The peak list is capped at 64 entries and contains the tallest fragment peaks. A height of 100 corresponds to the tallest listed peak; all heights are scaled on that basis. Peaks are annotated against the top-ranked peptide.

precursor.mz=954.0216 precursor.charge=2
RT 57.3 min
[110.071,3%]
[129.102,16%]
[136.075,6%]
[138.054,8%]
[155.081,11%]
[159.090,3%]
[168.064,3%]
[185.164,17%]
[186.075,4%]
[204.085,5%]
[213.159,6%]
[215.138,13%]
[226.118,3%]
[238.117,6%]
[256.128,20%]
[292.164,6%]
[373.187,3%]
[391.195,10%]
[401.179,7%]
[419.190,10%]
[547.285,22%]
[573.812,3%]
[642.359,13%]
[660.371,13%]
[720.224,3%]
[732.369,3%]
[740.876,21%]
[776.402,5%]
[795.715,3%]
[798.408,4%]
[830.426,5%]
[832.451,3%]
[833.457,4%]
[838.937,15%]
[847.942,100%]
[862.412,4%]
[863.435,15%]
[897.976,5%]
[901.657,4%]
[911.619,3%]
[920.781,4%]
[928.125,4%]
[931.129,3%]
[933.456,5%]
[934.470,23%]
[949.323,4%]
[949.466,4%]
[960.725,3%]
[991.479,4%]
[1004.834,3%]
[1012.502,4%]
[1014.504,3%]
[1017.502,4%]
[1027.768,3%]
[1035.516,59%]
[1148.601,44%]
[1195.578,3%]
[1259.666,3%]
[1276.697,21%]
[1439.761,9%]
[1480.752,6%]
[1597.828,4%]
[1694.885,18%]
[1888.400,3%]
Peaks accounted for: 847.942 y16(2+), 1035.516 y10, 1148.601 y11, 934.470 y9, 547.285 internal-PGTYK, 1276.697 y12, 256.128 internal-PGT, 1694.885 y16, 185.164 a2, 838.937 y16-18(2+), 863.435 y8, 215.138 y2, 660.371 internal-PGTYKI, 155.081 internal-PG, 419.190 internal-PGTY, 1439.761 y13, 292.164 internal-YK, 213.159 b2, 238.117 internal-PGT-18, 136.075 imm Y, 776.402 y7, 1017.502 y10-18, 1597.828 y15, 1259.666 y12-17
Match: LVPGTYKITASARGYNPV [99%]
Modified residues: none
Molecular formula: C87H139N23O25
Precursor error: -1.4 ppm
Explained intensity: 69%
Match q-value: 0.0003
Order not shown by the fragments: L1-V2, G4-T5, A12-N16, P17-V18

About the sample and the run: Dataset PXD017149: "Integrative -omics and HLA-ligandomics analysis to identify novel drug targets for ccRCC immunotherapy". Biological source: Homo sapiens. Sample details: material: tumor tissue; clinical group: clear cell renal cell carcinoma; extract: HLA class II peptides (Tü39 and L243 immunoprecipitation). The peptides under study were measured in the absence of a protease digestion step. MS/MS on LTQ Orbitrap, fragmentation by HCD.